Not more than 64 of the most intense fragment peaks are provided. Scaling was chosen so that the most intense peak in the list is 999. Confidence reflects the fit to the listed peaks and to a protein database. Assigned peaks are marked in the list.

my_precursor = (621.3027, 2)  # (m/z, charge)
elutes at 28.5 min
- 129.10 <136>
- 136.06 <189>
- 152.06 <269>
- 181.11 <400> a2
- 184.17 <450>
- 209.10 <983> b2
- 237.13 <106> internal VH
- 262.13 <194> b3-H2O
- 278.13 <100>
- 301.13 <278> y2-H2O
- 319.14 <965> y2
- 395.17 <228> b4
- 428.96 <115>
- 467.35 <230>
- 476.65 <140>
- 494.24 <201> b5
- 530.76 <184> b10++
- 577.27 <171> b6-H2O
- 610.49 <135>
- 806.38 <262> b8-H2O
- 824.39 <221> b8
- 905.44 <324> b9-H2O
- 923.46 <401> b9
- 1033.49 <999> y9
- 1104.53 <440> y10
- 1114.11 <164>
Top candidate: HAADVTQTVHY
Probability: 99%
Calculated mass: 1240.5836 Da
Error: +5.8 ppm
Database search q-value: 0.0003
Measured neutral mass: 1240.591 Da

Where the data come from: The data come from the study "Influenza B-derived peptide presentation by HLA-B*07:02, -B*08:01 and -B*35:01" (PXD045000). The sample is from Homo sapiens. Sample details: strain: C1R.B*35:01; material: B-lymphoblastoid cells; genotype: transfected with HLA-B*35:01; treatment: uninfected; extract: HLA class I peptides immunopurified with W6/32 antibody; fraction: pool 1. Digestion enzyme: none used. What were the spectra measured on? Q Exactive.